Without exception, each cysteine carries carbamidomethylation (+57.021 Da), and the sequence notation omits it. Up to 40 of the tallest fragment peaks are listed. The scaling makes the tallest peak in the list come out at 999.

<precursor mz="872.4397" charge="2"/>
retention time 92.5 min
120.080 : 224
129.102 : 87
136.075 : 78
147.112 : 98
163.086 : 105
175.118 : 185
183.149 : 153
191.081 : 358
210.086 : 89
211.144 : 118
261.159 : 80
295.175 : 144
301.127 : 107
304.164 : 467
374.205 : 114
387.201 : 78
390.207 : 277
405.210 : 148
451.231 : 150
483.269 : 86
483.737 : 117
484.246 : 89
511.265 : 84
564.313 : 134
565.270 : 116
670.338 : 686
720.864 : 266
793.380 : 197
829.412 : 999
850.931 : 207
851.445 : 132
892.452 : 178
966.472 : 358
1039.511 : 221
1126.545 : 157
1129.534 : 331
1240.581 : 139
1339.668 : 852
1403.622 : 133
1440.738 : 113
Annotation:
imm(F)	120.08
imm(Y)	136.08
a1+	163.09
y1+	175.12
int PI-CO	183.15
b1+	191.08
int PI	211.14
int YH	301.13
b2+	304.16
int PIY	374.21
b3-H2O+	387.20
y4+	390.21
b3+	405.21
y9++	483.74
int PIYH	511.27
y10++	565.27
y12++	670.34
y13++	720.86
y8+	829.41
y9+	966.47
y10+	1129.53
y12+	1339.67
Peptide matches:
- (carb)-FLTPIYHPNIDSAGR (99%)
PTMs: carbamylation on the N-terminus
Chemical formula: C79H118N22O23
Monoisotopic mass: 1742.8740 Da
Error: -5.3 ppm
Intensity explained: 72%
Bonds covered: 8 of 14
Protein match: Ubiquitin-conjugating enzyme E2 T (UBE2T, Q9NPD8)
Species: Homo sapiens
Neutral mass: 1742.865 Da
Order not shown by the fragments: P4-I5, P8-D11, S12-G14

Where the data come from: Taxon: Homo sapiens. Conditions of this sample: run type: fraction series; strain: HEK293; material: cells; dose: 1 mg peptide; fraction: 02. Enzymatic digestion was performed using trypsin. The spectra were recorded with HCD fragmentation.